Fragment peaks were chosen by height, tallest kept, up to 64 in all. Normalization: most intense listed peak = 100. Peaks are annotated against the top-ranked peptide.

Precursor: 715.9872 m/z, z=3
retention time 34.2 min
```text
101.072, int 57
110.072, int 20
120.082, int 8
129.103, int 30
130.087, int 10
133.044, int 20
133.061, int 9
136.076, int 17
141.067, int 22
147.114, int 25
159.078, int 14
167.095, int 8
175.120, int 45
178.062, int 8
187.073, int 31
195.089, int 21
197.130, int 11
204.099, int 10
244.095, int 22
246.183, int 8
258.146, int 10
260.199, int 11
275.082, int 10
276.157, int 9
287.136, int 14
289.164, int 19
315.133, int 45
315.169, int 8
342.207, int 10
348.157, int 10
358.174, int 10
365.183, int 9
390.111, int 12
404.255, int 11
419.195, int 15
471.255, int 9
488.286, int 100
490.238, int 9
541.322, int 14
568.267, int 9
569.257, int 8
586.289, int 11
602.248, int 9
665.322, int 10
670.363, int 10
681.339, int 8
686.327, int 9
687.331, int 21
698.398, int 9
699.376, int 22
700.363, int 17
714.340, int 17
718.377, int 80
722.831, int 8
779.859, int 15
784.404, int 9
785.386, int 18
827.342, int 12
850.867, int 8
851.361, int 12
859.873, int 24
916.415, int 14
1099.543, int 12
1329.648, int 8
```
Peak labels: 147.114 y1 | 276.157 y2 | 404.255 y3 | 670.363 y5 | 785.386 y6 | 1099.543 y9 | 1329.648 y11 | 665.322 y11++ | 722.831 y12++ | 779.859 y13++ | 859.873 y14++ | 916.415 y15++ | 187.073 b2 | 315.133 b3 | 129.103 y1-H2O | 130.087 y1-NH3 | 258.146 y2-H2O | 850.867 y14-H2O++ | 851.361 y14-NH3++ | 159.078 a2 | 287.136 a3 | 315.169 NSL internal | 390.111 C[+57.0215]ND internal | 101.072 imm. Q | 110.072 imm. H | 133.044 imm. C(cam)
Candidate: ADQLC[+57.0215]NDTENSLN[+0.9840]EHKEK
Est. probability: 0.75
Alternative assignments: ADQLC[+57.0215]NDTEN[+0.9840]SLNEHKEK (0.25)
Source protein: Heat shock protein SSC1, mitochondrial (SSC1, P83784)
Location: 563-580
Taxon: Candida albicans

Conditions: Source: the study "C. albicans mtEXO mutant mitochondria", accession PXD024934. Source species: Candida albicans. Experimental condition: material: isolated mitochondria; extract: FASP trypsin digest. Proteins were cut into peptides with trypsin. Instrument: LTQ Orbitrap Elite, HCD.